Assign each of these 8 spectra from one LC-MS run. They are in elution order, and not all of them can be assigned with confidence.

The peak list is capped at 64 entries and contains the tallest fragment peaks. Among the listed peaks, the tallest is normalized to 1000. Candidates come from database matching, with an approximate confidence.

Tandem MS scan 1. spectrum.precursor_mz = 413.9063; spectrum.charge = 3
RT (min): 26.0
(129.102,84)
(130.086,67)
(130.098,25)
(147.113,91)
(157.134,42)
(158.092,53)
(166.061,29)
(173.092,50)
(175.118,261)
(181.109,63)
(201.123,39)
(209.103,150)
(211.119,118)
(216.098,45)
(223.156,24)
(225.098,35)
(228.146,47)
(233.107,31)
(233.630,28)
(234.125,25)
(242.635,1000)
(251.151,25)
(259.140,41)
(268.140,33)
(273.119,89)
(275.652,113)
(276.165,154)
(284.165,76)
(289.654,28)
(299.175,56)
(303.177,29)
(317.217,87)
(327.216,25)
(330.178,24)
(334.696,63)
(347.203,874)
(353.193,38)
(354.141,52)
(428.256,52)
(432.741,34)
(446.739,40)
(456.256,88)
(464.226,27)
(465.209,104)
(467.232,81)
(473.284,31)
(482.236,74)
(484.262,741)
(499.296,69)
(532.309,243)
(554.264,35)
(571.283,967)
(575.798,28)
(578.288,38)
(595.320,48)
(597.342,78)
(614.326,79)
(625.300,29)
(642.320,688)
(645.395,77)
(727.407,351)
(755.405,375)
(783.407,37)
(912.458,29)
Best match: KSHEIISQGLK
Conf.: highly likely, 90%
Runners-up: none
Mass error: -1.0 ppm | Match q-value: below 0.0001 | Protein: Glutamate synthase [NADPH] large chain (gltB, Q1LI91) | Residues: 85-95 | Neutral mass: 1238.697 Da | Residues whose order the peaks leave open: K1-H3, S7-Q8, G9-L10
Fragment matches: y1 at 147.113; y3 at 317.217; y5 at 532.309; y6 at 645.395; b3 at 353.193; b4 at 482.236; b5 at 595.320; y1-H2O at 129.102; y1-NH3 at 130.086; b4-H2O at 464.226; b4-NH3 at 465.209; b4-NH3^2 at 233.107; b5-NH3 at 578.288; b5-NH3^2 at 289.654

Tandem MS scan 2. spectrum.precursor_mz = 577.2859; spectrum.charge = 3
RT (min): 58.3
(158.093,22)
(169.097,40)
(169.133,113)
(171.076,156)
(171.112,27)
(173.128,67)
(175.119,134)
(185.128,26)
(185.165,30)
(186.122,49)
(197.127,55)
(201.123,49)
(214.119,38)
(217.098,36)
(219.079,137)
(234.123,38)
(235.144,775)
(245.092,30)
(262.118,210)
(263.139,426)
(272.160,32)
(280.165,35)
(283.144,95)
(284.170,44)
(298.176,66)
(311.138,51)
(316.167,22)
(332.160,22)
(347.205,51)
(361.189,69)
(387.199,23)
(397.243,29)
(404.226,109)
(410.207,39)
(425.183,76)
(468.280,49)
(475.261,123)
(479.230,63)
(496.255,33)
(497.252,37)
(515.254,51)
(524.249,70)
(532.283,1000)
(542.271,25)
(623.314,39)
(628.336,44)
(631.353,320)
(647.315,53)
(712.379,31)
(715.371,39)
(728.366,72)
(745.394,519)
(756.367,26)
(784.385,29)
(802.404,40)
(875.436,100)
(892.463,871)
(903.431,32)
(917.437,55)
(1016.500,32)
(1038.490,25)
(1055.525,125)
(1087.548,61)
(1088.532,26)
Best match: DMPVTVAVDSSGTSVHK
Conf.: highly likely, 90%
Runners-up: none
Mass error: +0.4 ppm | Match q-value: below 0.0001 | Protein: Fumarate hydratase class I (fumA, Q1LL24) | Residues: 487-503 | Neutral mass: 1728.836 Da | Residues whose order the peaks leave open: D1-V6, G12-V15, H16-K17
Fragment matches: y2 at 284.170; y6 at 628.336; y7 at 715.371; y8 at 802.404; y9 at 917.437; y10 at 1016.500; y11 at 1087.548; y8-H2O at 784.385; b4-H2O at 425.183; a2 at 219.079
Likely also present: VYFNVGAGTAR, 2+, precursor 577.80. Ions: y1 at 175.119; b2 at 263.139; y3 at 347.205; y4 at 404.226; b3 at 410.207; y5 at 475.261; b4 at 524.249; y6 at 532.283; b5 at 623.314; y7 at 631.353; y8 at 745.394; y9 at 892.463; y10 at 1055.525

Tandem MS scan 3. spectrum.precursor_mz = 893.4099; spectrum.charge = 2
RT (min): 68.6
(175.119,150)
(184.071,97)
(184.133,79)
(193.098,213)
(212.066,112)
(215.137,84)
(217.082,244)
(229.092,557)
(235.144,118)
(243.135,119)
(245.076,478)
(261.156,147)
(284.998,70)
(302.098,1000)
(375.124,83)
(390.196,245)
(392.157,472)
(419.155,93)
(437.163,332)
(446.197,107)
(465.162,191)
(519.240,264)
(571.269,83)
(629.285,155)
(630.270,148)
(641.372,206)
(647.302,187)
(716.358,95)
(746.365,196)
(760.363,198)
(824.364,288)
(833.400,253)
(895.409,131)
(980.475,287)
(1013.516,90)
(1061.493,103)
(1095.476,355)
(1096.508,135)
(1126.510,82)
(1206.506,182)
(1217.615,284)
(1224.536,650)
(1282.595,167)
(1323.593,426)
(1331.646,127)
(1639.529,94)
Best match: NNYIGVTEAPNDM(+15.99)FGK
Conf.: highly likely, 90%
Runners-up: none
Mass error: +0.7 ppm | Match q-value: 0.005 | Protein: Tyrosine--tRNA ligase (tyrS, Q1LRC3) | Residues: 250-265 | Neutral mass: 1784.805 Da | Residues whose order the peaks leave open: I4-G5, V6-E8, P10-K16
Fragment matches: y7 at 824.364; y8 at 895.409; y11 at 1224.536; b2 at 229.092; b3 at 392.157; y7-CH4SO at 760.363; y10-CH4SO at 1061.493; b2-NH3 at 212.066; b3-NH3 at 375.124
Likely also present: DEGYVEDFSVQEEGGK, 2+, precursor 894.38. Ions: b2 at 245.076; y3 at 261.156; b3 at 302.098; y4 at 390.196; b4 at 465.162; y5 at 519.240; y6 at 647.302; y7 at 746.365; y8 at 833.400; y9 at 980.475

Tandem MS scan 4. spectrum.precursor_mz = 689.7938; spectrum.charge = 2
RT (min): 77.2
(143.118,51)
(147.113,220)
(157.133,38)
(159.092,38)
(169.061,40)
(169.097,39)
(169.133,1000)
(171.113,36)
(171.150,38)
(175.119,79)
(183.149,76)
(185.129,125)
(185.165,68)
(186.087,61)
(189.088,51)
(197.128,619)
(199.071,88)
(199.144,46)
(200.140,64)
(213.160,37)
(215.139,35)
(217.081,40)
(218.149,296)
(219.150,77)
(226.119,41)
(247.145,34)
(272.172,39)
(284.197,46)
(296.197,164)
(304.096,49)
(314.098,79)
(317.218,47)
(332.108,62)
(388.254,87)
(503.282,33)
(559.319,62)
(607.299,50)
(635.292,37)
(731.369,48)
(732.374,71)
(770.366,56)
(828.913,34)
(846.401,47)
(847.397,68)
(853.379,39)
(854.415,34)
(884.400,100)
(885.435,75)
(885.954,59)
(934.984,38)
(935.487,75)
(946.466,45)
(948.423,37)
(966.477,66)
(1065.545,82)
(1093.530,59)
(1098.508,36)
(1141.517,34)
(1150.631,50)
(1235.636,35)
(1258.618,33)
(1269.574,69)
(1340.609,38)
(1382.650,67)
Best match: DTDVNYMM(+15.99)AFR
Conf.: about even, 50%
Runners-up: DTDVNYM(+15.99)MAFR (about even, 40%)
Protein: Ubiquinone biosynthesis O-methyltransferase (ubiG, Q1LQH9) | Residues: 235-245 | Neutral mass: 1377.573 Da
Fragment matches for the leading candidate: y1 at 175.119; y7 at 948.423; b2 at 217.081; b3 at 332.108; y5-CH4SO at 607.299; y6-CH4SO at 770.366; y9-CH4SO at 1098.508; b2-H2O at 199.071; b3-H2O at 314.098; a2 at 189.088

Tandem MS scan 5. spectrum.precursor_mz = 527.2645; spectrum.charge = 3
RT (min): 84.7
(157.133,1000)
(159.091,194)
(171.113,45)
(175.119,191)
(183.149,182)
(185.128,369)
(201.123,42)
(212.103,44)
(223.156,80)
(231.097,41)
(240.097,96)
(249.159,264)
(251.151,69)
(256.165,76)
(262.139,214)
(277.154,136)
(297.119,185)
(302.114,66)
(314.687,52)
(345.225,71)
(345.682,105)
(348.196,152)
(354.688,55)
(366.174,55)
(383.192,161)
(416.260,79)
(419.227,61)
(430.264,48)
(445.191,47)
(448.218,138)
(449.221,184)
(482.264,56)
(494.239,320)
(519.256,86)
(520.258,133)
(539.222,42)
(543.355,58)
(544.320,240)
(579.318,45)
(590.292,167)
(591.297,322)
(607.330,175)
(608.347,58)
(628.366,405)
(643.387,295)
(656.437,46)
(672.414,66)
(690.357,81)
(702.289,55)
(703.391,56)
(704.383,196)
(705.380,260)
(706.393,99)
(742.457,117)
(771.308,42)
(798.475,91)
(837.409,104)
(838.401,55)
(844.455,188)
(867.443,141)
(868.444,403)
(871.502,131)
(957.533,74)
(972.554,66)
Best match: TDHANYSALLSM(+15.99)LK
Conf.: about even, 60%
Runners-up: none
Neutral mass: 1578.772 Da
Fragment matches: b5 at 539.222; b6 at 702.289; y4-CH4SO at 430.264; y6-CH4SO at 656.437; b7-H2O at 771.308
Likely also present: HIDQITEVVQQIR, 3+, precursor 526.96. Ions: y1 at 175.119; b2 at 251.151; y3 at 416.260; b4 at 494.239; y4 at 544.320; y5 at 643.387; y6 at 742.457; b7 at 837.409; y7 at 871.502

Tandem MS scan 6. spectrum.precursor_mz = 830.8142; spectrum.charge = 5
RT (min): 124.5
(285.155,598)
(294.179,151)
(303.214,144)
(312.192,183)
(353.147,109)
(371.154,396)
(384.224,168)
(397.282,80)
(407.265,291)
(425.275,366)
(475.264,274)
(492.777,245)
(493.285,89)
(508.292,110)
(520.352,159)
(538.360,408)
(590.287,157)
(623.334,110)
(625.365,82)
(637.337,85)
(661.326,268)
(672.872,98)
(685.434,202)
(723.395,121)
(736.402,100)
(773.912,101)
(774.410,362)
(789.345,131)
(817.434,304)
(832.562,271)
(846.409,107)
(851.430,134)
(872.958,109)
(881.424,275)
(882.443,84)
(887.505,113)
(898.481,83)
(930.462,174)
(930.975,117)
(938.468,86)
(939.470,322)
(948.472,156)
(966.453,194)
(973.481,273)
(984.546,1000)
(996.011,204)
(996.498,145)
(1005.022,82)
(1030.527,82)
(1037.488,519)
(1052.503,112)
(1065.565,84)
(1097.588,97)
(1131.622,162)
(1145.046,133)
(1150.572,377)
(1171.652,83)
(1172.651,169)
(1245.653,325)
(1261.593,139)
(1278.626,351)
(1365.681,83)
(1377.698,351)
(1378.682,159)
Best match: AIALSVDSVESHHGWIQDINDTQSTTVNFPILADGDRK
Conf.: highly likely, 90%
Runners-up: none
Mass error: -1.4 ppm | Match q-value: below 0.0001 | Protein: Antioxidant protein LsfA (Rmet_2654, Q1LJZ7) | Residues: 66-103 | Neutral mass: 4149.035 Da | Residues whose order the peaks leave open: A1-D18, I19-Q23, G35-D36, R37-K38
Fragment matches: y2 at 303.214; y4 at 475.264; y5 at 590.287; y6 at 661.326; y7 at 774.410; y8 at 887.505; y9 at 984.546; y9^2 at 492.777; y10 at 1131.622; y11 at 1245.653; y11^2 at 623.334; y12^2 at 672.872; y13^2 at 723.395; y14^2 at 773.912; y15^2 at 817.434; b18^2 at 973.481; y16-NH3^2 at 872.958; y24-NH3^2 at 1365.681

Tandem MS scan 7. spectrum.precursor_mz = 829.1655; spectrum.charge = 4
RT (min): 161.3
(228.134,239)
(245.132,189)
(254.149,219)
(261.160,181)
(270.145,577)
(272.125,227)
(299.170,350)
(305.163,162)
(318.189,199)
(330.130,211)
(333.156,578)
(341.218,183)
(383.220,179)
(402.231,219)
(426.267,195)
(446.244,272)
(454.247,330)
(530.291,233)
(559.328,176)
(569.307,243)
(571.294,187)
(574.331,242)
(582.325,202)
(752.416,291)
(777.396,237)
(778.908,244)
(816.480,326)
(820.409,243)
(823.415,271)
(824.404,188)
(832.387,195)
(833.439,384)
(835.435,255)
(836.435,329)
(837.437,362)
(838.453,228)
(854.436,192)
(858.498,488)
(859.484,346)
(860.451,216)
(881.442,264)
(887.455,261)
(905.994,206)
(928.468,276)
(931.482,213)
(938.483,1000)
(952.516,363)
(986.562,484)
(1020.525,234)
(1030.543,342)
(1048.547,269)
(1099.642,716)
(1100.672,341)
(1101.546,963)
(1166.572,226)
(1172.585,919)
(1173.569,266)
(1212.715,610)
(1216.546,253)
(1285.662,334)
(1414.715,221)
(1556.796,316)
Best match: SSLIEVSENGAQMLGQIAAELAYGEGLQAHAR
Conf.: highly likely, 90%
Runners-up: none
Mass error: -2.4 ppm | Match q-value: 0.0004 | Protein: Histidinol dehydrogenase (hisD, Q1LIA6) | Residues: 405-436 | Neutral mass: 3312.633 Da | Residues whose order the peaks leave open: S1-E5, V6-Q16, G26-Q28, H30-R32
Fragment matches: y3 at 383.220; y4 at 454.247; y7 at 752.416; y8 at 881.442; y9 at 938.483; y10 at 1101.546; y11 at 1172.585; y12 at 1285.662; y13 at 1414.715; y15 at 1556.796; y15^2 at 778.908; y16^2 at 835.435; b5 at 530.291; b3-H2O at 270.145; int AAE at 272.125; int LGQ at 299.170

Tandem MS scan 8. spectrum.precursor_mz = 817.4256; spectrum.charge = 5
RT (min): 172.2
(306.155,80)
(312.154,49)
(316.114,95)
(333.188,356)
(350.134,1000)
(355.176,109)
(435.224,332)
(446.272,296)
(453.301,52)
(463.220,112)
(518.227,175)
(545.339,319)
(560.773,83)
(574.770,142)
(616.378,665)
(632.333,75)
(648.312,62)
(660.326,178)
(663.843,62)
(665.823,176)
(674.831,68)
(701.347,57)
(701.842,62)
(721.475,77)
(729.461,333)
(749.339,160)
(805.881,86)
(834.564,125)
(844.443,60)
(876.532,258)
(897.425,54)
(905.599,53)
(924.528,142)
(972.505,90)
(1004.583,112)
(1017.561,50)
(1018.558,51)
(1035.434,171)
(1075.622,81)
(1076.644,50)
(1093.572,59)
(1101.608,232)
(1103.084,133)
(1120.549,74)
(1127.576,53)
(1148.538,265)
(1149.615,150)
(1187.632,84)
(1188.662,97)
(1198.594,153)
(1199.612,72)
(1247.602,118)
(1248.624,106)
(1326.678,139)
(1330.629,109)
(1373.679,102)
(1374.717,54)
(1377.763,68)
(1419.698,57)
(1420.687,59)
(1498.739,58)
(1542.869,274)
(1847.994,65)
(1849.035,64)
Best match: YADIPVDQAHTDGNLVTAPAWPAHPAWLAQFLAVLGTR
Conf.: highly likely, 90%
Runners-up: none
Mass error: +2.8 ppm | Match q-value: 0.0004 | Protein: Intracellular protease/amidase/DJ-1/PfpI family (Rmet_0310, Q1LRN0) | Residues: 169-206 | Neutral mass: 4082.092 Da | Residues whose order the peaks leave open: Y1-D3, P5-N14, T17-A18, P19-A20, P22-H24, P25-L28, G36-R38
Fragment matches: y3 at 333.188; y4 at 446.272; y5 at 545.339; y6 at 616.378; y7 at 729.461; y8 at 876.532; y9 at 1004.583; y10 at 1075.622; y14 at 1542.869; y17 at 1847.994; y17^2 at 924.528; y18^2 at 1017.561; y20^2 at 1101.608; y22^2 at 1187.632; b3 at 350.134; b4 at 463.220; b14^2 at 749.339; b15^2 at 805.881; b17-NH3^2 at 897.425; a4 at 435.224; int PAH at 306.155; int PVD at 312.154; int PAW at 355.176; int PVDQAH at 648.312; int PAWPAH at 660.326

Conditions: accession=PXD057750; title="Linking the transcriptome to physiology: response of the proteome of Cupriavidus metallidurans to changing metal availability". Sample organism: Cupriavidus metallidurans CH34. Conditions of this sample: medium: Tris-buffered mineral salt medium with sodium gluconate. Cleavage enzyme: trypsin. Measured on Orbitrap Exploris 480 (HCD).